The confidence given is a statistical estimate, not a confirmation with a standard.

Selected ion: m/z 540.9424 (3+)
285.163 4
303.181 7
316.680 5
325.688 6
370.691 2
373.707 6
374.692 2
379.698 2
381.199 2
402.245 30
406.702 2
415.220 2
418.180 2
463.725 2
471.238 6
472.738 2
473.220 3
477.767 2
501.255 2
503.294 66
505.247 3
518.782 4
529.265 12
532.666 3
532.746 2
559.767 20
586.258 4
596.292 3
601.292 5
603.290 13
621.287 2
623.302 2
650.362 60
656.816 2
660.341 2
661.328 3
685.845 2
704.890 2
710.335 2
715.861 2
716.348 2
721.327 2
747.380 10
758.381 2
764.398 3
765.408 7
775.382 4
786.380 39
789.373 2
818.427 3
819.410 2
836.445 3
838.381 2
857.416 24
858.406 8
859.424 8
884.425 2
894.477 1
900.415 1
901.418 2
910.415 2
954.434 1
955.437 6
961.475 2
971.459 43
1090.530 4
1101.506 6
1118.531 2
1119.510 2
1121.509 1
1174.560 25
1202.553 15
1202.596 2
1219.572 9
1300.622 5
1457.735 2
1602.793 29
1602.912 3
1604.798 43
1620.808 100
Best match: YAHVDK(+72.02)ANFTVQR - 0.90
Modified residues: lactylation on K6
Theoretical neutral mass: 1619.8056 Da
Precursor mass error: -0.1 ppm
Explained intensity: 66%
Source protein: Glycine N-acyltransferase-like protein Keg1 (Keg1, Q9DCY0)
Location: 261-273
Precursor neutral mass: 1619.805 Da
Cleavage: one end was not made by the enzyme
Peak identities:
p 1620.808
y4 503.294
y5 650.362
b8 971.459
b6 786.380
y3 402.245
b7 857.416
b9++ 559.767
b10-NH3 1202.553
y6-NH3 747.380
b10 1219.572
y2 303.181
b9-NH3 1101.506
y5++ 325.688
y6-H2O++ 373.707
b4 471.238
b10-H2O++ 601.292
b11-H2O 1300.622
y5-H2O++ 316.680
b5 586.258
a9 1090.530
y6 764.398
y7-NH3 818.427
a6 758.381
y12 1457.735
int. VDK(+72.02) 415.220
b9 1118.531
b8-NH3 954.434

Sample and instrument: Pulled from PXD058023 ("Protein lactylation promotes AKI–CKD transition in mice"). The sample originates from Mus musculus. Experimental condition: material: kidney. Proteolysis: trypsin. The data come from timsTOF Pro. Processing: isotope clusters collapsed and converted to charge 1; other peaks left as measured.